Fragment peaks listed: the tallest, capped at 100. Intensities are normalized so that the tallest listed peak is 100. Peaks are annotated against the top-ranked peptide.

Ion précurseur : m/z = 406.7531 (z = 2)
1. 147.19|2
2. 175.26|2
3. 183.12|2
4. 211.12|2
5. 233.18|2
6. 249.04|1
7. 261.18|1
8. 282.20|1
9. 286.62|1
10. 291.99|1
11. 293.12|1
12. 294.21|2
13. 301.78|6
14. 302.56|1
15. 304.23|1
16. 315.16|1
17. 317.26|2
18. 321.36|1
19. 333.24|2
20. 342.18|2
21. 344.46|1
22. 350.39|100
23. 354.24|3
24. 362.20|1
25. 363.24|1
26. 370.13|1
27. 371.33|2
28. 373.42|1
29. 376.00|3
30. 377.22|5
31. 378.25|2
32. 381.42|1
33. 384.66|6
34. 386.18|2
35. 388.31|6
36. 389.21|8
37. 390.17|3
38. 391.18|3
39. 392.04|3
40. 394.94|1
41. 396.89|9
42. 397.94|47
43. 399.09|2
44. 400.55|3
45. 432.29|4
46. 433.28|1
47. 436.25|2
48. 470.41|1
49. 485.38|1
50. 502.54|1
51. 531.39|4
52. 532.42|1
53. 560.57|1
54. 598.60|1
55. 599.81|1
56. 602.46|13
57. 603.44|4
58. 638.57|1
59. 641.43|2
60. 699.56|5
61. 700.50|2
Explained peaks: 175.26 is y1 +R, 432.29 is y3 +KE, 531.39 is y4 +V, 602.46 is y5 +A, 301.78 is y5++, 699.56 is y6 +P, 350.39 is y6++, 211.12 is b2 +IP, 183.12 is a2, 397.94 is precursor-H2O++, 433.28 is y3 M+1, 532.42 is y4 M+1, 603.44 is y5 M+1, 700.50 is y6 M+1
Candidate: IPAVKER (0.99)
Modifications: none; Calculated mass: 811.4916 Da; Error: +0.1 ppm; Matched intensity: 65%; Backbone bonds with an ion: 5 of 6; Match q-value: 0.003

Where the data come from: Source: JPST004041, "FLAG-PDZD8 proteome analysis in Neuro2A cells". Sample organism: Mus musculus. Recorded for this sample: strain: Neuro2A; material: cells; extract: anti-FLAG immunoprecipitate, SDS-PAGE. For digestion, trypsin was used. Instrument: LTQ Orbitrap. Fragment tolerance: 0.5 m/z.